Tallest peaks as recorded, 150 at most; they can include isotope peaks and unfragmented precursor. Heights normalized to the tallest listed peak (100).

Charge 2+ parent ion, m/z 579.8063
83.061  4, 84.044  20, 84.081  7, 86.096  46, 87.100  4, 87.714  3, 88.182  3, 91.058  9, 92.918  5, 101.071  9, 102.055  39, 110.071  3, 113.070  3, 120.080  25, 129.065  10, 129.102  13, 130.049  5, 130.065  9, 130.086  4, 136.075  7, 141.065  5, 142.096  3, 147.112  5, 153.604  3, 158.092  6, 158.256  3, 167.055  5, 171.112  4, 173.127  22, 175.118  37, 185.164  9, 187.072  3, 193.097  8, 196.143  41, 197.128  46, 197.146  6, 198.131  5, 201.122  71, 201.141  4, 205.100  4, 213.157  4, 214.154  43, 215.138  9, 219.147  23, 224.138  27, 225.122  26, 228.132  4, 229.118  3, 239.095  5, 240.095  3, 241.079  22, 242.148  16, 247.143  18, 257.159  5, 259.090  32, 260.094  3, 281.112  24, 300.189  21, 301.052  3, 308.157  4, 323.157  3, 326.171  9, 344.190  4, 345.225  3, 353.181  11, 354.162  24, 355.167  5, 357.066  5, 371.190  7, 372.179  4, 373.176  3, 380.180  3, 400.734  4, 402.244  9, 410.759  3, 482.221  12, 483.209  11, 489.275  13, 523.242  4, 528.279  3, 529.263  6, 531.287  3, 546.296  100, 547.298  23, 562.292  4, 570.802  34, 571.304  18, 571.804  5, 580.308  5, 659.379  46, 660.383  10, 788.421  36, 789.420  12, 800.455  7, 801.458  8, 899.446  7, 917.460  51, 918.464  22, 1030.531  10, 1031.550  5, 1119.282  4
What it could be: {"QLEEIGSGAVR": "high"}
PTMs: none | Mass error: -5.2 ppm | Matched intensity: 59% | Measured neutral mass: 1157.598 Da
Labelled peaks: 546.296 -> y6 | 917.460 -> y9 | 659.379 -> y7 | 86.096 -> immonium L/I | 214.154 -> a2 | 102.055 -> immonium E | 175.118 -> y1 | 788.421 -> y8 | 570.802 -> precursor-18^2 | 259.090 -> EE internal | 224.138 -> b2-18 | 225.122 -> b2-17 | 354.162 -> b3-17 | 547.298 -> y6+i | 918.464 -> y9+i | 241.079 -> EE-18 internal | 84.044 -> immonium E-18 | 571.304 -> precursor-18^2+i | 242.148 -> b2 | 489.275 -> y5 | 482.221 -> b4-18 | 789.420 -> y8+i | 353.181 -> b3-18 | 483.209 -> b4-17 | 660.383 -> y7+i | 129.065 -> GA internal | 402.244 -> y4 | 101.071 -> a1 | 899.446 -> y9-18 | 371.190 -> b3 | 158.092 -> y1-17 | 571.804 -> precursor-18^2+2i | 257.159 -> y2-17 | 355.167 -> b3-17+i | 171.112 -> IG internal | 228.132 -> GAV internal | 87.100 -> immonium L/I+i | 260.094 -> EE internal+i | 345.225 -> y3

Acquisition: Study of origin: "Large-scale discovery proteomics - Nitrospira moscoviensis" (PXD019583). In terms of species, the sample is from Nitrospira moscoviensis. Recorded for this sample: run type: fraction series; strain: M-1; genome: NZ_CP011801.1; material: cells; medium: NOB mineral salts medium with nitrite; setting: membrane bioreactor, steady state; extract: soluble protein fraction, high pH reversed-phase fractionated; fraction: high pH fraction 2. Cleaved with trypsin. Instrument of acquisition: Q Exactive.